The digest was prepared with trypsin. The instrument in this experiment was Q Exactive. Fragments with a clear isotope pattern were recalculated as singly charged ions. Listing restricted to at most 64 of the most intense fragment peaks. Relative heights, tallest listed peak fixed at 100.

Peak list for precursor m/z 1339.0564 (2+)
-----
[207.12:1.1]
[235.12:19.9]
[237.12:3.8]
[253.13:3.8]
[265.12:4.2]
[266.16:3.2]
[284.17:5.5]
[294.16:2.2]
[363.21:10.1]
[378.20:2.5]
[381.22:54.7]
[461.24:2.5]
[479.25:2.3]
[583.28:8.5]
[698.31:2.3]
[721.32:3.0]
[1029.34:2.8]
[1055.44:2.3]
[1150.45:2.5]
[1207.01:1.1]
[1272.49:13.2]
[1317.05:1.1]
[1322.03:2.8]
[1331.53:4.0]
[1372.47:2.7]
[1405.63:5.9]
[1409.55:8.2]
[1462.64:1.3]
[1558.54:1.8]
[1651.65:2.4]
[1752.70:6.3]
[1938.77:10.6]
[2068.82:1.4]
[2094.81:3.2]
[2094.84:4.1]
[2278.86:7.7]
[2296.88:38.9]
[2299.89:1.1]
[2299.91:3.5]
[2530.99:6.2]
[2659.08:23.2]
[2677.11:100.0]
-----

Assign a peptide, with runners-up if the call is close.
{"TYLTMEWTNQHGC[Carbamidomethyl]GGNEDSDPHK": "99%"}

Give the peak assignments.
2677.11 p, 381.22 y3, 2296.88 b20, 235.12 internal-PH, 1272.49 y12, 1938.77 y17, 363.21 y3-H2O, 583.28 y5, 1409.55 y13, 2278.86 b20-H2O, 1752.70 y16, 2530.99 b22, 1405.63 b11, 284.17 y2, 265.12 b2, 2094.84 b18, 237.12 a2, 2299.91 y20, 266.16 y2-H2O, 721.32 b6-H2O, 1150.45 y20++, 461.24 b4-H2O, 378.20 b3, 1651.65 y15, 479.25 b4, 698.31 y6, 1055.44 y10, 1462.64 b12, 1207.01 y21++, 207.12 internal-PH-CO

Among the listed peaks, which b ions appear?
b2, b3, b4, b11, b12, b18, b20 and b22.